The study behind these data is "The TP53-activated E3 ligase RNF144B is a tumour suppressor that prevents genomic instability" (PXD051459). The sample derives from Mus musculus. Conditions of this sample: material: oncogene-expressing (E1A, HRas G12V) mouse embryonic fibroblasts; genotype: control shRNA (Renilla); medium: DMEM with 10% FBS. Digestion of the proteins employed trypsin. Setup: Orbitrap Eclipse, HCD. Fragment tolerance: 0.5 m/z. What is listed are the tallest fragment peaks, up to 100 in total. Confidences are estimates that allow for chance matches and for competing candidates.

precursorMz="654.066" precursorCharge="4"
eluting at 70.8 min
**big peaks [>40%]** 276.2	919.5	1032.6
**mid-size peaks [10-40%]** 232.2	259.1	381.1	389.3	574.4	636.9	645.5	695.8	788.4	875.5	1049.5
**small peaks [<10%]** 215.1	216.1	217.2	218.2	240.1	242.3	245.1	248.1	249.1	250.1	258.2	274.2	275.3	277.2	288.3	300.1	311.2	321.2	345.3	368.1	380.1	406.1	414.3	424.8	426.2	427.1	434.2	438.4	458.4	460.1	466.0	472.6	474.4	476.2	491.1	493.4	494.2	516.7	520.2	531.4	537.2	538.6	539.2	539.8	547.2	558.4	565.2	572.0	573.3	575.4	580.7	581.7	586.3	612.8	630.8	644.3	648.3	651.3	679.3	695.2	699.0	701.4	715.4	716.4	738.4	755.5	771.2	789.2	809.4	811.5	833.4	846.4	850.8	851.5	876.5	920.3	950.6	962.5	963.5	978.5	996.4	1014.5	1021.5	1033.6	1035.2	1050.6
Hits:
1. DRPSAAHIVEALELDGQC(cam)C(cam)GLSSK (0.90)
Monoisotopic mass: 2612.2323 Da
Intensity explained: 16%
Cleavages seen: 5 of 23
Protein: Lymphokine-activated killer T-cell-originated protein kinase (Pbk, Q9JJ78)
Residues: 306-329
Taxon: Mus musculus
Precursor neutral mass: 2612.235 Da
Peaks accounted for:
919.5 a9
574.4 b11++
695.8 b13++
539.2 b10++
321.2 y3
651.3 y6